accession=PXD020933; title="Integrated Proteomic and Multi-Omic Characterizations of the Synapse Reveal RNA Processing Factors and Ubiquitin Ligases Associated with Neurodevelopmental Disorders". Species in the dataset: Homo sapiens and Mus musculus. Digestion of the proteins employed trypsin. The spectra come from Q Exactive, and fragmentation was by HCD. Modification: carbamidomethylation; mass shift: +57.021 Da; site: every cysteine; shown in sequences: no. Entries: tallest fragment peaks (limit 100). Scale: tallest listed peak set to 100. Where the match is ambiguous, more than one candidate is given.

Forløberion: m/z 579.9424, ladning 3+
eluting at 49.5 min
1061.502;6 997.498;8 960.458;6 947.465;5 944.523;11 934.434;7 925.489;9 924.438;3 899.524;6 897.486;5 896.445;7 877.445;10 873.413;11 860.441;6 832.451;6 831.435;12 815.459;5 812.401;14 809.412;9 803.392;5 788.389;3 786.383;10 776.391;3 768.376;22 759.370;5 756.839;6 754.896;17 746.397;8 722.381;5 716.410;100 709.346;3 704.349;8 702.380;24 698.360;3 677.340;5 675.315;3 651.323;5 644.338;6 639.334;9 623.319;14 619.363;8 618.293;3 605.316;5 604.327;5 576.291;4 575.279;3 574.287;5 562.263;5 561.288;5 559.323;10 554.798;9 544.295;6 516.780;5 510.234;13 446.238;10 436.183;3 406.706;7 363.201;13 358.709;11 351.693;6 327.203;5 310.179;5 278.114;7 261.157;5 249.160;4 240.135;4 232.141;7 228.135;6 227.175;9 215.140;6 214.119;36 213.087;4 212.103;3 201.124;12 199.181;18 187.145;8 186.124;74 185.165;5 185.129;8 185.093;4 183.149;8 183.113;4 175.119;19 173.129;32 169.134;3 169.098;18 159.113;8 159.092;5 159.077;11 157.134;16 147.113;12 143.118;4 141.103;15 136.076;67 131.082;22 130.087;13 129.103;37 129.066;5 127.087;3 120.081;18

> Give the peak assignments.
175.119 [y(1)]; 363.201 [y(3)]; 510.234 [y(4)]; 623.319 [y(5)]; 786.383 [y(6)]; 873.413 [y(7)]; 960.458 [y(8)]; 1061.502 [y(9)]; 159.077 [b(2)]; 436.183 [b(5)]; 446.238 [y(4)-CH4SO]; 559.323 [y(5)-CH4SO]; 605.316 [y(5)-H2O]; 722.381 [y(6)-CH4SO]; 768.376 [y(6)-H2O]; 809.412 [y(7)-CH4SO]; 896.445 [y(8)-CH4SO]; 997.498 [y(9)-CH4SO]; 934.434 [b(10)-H2O]; 131.082 [a(2)]; 228.135 [GGL internal]; 278.114 [YGG internal]; 136.076 [Y immonium]

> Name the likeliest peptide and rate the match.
{"SAYGGLQTSSYLM(ox)STR": "firm"}
Likely co-fragmented peptide: NVIDPPIYAR/2 at m/z 579.32, with 214.119 [b(2)]; 327.203 [b(3)]; 716.410 [y(6)]; 831.435 [y(7)]; 944.523 [y(8)]